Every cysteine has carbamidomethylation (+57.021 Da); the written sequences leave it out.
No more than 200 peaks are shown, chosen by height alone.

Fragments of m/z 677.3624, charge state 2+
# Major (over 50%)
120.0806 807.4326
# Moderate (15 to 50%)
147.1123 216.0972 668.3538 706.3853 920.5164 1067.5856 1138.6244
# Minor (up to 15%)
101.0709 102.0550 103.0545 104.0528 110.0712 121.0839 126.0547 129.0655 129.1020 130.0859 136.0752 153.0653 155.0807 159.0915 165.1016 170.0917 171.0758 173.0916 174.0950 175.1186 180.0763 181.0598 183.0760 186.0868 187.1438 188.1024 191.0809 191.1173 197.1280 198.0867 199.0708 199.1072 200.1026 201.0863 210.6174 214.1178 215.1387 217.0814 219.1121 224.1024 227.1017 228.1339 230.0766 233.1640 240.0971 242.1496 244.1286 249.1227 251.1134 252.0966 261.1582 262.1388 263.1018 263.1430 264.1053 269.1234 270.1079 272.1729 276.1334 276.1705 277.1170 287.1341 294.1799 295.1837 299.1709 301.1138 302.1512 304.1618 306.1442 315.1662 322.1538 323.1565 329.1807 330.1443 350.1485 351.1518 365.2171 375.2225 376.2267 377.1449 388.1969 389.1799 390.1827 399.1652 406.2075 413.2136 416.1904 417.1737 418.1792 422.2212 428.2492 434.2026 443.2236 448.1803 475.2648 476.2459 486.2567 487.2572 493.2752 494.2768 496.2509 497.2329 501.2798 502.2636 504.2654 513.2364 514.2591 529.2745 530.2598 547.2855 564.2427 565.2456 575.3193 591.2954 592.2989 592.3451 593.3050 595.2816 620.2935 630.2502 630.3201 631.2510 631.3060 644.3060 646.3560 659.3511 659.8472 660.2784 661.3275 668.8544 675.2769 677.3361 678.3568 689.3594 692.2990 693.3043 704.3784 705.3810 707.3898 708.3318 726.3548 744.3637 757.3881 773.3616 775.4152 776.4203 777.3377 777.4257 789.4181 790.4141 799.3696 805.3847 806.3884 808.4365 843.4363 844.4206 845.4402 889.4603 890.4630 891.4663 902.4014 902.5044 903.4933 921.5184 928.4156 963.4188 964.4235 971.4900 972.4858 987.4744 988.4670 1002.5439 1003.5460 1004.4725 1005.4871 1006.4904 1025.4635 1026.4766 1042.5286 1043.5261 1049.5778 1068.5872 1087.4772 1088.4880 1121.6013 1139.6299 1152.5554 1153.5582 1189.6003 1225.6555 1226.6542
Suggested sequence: QSAFLTNVQAFK
Estimated confidence: high
Modified residues: none
Molecular formula: C62H96N16O18
Calculated mass: 1352.7089 Da
Precursor mass error: +1.0 ppm
Share of listed intensity explained: 61%
Cleavages seen: 11 of 11
Protein: Uncharacterized protein LOC116295926 (LOC116295926, A0A6P8I4M2)
Residues: 233-244
Observed mass: 1352.710 Da
Stretches of unproven order: none
Interpreted peaks: 147.1123 = y1+, 294.1799 = y2+, 365.2171 = y3+, 493.2752 = y4+, 592.3451 = y5+, 706.3853 = y6+, 807.4326 = y7+, 920.5164 = y8+, 1067.5856 = y9+, 1138.6244 = y10+, 1225.6555 = y11+, 216.0972 = b2+, 287.1341 = b3+, 434.2026 = b4+, 547.2855 = b5+, 129.1020 = y1-H2O+, 130.0859 = y1-NH3+, 276.1705 = y2-H2O+, 475.2648 = y4-H2O+, 476.2459 = y4-NH3+, 575.3193 = y5-NH3+, 689.3594 = y6-NH3+, 789.4181 = y7-H2O+, 790.4141 = y7-NH3+, 902.5044 = y8-H2O+, 903.4933 = y8-NH3+, 1049.5778 = y9-H2O+, 1121.6013 = y10-NH3+, 198.0867 = b2-H2O+, 199.0708 = b2-NH3+, 269.1234 = b3-H2O+, 270.1079 = b3-NH3+, 416.1904 = b4-H2O+, 417.1737 = b4-NH3+, 529.2745 = b5-H2O+, 530.2598 = b5-NH3+, 630.3201 = b6-H2O+, 631.3060 = b6-NH3+, 744.3637 = b7-H2O+, 843.4363 = b8-H2O+, 844.4206 = b8-NH3+, 971.4900 = b9-H2O+, 1042.5286 = b10-H2O+, 1189.6003 = b11-H2O+, 101.0709 = a1+, 188.1024 = a2+, 406.2075 = a4+, 668.3538 = precursor-H2O++, 187.1438 = internal LT-CO, 191.1173 = internal AF-CO, 197.1280 = internal LT-H2O, 200.1026 = internal QA, 214.1178 = internal NV, 215.1387 = internal LT, 219.1121 = internal AF, 228.1339 = internal VQ, 233.1640 = internal FL-CO, 261.1582 = internal FL, 299.1709 = internal VQA, 306.1442 = internal SAF, 315.1662 = internal TNV, 329.1807 = internal LTN, 413.2136 = internal NVQA, 428.2492 = internal LTNV, 443.2236 = internal TNVQ, 120.0806 = immonium F, 121.0839 = immonium F M+1, 295.1837 = y2+ M+1, 418.1792 = b4-NH3+ M+1, 494.2768 = y4+ M+1, 668.8544 = precursor-H2O++ M+1, 707.3898 = y6+ M+1, 808.4365 = y7+ M+1, 921.5184 = y8+ M+1, 972.4858 = b9-H2O+ M+1, 1043.5261 = b10-H2O+ M+1, 1068.5872 = y9+ M+1, 1139.6299 = y10+ M+1, 1226.6542 = y11+ M+1
Likely also present: EAFDNAISELDK (2+), giving 201.0863 = b2+, 262.1388 = y2+, 375.2225 = y3+, 504.2654 = y4+, 591.2954 = y5+, 704.3784 = y6+, 775.4152 = y7+, 889.4603 = y8+

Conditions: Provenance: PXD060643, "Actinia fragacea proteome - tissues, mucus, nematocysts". Origin (species): Actinia fragacea. Recorded for this sample: material: nematocysts; extract: SDT buffer protein extract, trypsin digest. The sample was digested using trypsin. The data come from Q Exactive HF.